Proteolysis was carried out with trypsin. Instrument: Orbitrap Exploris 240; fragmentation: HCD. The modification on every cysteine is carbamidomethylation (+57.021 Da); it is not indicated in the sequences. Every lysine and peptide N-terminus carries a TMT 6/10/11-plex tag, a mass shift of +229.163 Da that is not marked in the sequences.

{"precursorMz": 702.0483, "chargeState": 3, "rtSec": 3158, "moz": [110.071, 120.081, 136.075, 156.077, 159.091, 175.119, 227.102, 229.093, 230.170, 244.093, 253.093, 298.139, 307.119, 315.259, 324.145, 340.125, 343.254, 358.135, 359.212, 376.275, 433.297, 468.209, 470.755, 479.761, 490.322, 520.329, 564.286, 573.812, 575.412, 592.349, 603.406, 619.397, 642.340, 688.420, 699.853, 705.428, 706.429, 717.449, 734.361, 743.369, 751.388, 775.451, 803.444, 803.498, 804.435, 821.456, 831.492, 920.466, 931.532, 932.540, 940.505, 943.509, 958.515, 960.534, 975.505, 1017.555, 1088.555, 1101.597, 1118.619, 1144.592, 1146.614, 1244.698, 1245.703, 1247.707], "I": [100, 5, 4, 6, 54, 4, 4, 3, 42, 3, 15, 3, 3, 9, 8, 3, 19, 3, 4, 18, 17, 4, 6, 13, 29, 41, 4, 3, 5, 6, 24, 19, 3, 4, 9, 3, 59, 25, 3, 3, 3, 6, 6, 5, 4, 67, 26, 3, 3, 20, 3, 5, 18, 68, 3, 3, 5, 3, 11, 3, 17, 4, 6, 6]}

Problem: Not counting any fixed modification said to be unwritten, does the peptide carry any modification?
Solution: Yes. To be listed: deamidation on N9.

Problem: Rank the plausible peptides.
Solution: IFINNEWHN[+0.9840]SVSGK, confident

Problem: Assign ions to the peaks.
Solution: 110.071 [H immonium], 960.534 [b6], 821.456 [y6], 706.429 [y5], 159.091 [W immonium], 230.170 [tag ion], 520.329 [y3], 490.322 [b2], 831.492 [b5], 717.449 [b4], 603.406 [b3], 932.540 [a6], 343.254 [b1], 619.397 [y4], 958.515 [y7], 376.275 [y1], 433.297 [y2], 1146.614 [b7], 253.093 [HN[+0.9840] internal], 479.761 [y7++], 1118.619 [a7], 315.259 [a1], 699.853 [b9++], 324.145 [WH internal], 803.444 [y6-H2O], 470.755 [y7-H2O++], 943.509 [b6-NH3], 803.498 [a5], 120.081 [F immonium], 575.412 [a3], 804.435 [y6-NH3], 564.286 [y8-NH3++], 688.420 [y5-H2O], 340.125 [HN[+0.9840]S internal], 229.093 [NN internal], 743.369 [b10++], 642.340 [b8++], 1144.592 [y8], 734.361 [b10-H2O++], 940.505 [y7-H2O], 244.093 [NE internal], 358.135 [NNE internal]

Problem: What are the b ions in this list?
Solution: b1, b2, b3, b4, b5, b6, b7, b8, b9 and b10.

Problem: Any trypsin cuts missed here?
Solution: The peptide contains none.